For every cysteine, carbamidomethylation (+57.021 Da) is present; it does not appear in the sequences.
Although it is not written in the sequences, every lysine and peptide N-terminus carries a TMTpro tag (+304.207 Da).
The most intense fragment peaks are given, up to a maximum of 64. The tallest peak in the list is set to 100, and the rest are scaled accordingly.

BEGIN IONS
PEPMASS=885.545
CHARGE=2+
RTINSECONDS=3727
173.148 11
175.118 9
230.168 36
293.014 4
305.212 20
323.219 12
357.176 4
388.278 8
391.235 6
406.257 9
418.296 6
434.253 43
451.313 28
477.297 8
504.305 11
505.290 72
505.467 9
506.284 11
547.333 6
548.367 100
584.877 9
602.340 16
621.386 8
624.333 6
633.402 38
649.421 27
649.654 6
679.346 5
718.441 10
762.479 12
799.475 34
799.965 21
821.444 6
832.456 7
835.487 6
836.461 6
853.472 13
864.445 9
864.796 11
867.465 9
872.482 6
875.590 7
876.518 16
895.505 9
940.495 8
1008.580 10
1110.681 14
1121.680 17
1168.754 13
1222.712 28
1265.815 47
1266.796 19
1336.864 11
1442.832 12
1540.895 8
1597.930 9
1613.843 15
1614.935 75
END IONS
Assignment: EAPPPVLLTPK
How sure: 0.99
Lower-ranked matches: n/a
PTMs: only the fixed ones
Molecular formula: C71[13C]14H142N14[15N]4O21
Theoretical neutral mass: 1769.0948 Da
Source protein: Protein PRRC2A (PRRC2A, P48634)
Position in protein: 1339-1349
Taxon: Homo sapiens
Stretches of unproven order: P4-V6
Identified fragments:
| m/z | ion |
|---|---|
| 548.367 | y2 |
| 505.290 | b2 |
| 1265.815 | y9 |
| 434.253 | b1 |
| 633.402 | y9^2 |
| 1222.712 | b9 |
| 451.313 | y1 |
| 649.421 | y3 |
| 305.212 | tag ion |
| 1121.680 | b8 |
| 602.340 | b3 |
| 1168.754 | y8 |
| 1336.864 | y10 |
| 1008.580 | b7 |
| 584.877 | y8^2 |
| 406.257 | a1 |
| 895.505 | b6 |
| 477.297 | a2 |
| 875.590 | y5 |

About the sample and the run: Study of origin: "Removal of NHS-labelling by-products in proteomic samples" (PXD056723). Species in the dataset: Homo sapiens and Bos taurus. Recorded for this sample: strain: Expi293; material: cell line tryptic peptides; treatment: Tris quench. Peptides were produced with trypsin as the protease. MS2 spectra: HCD, acquired on Orbitrap Ascend.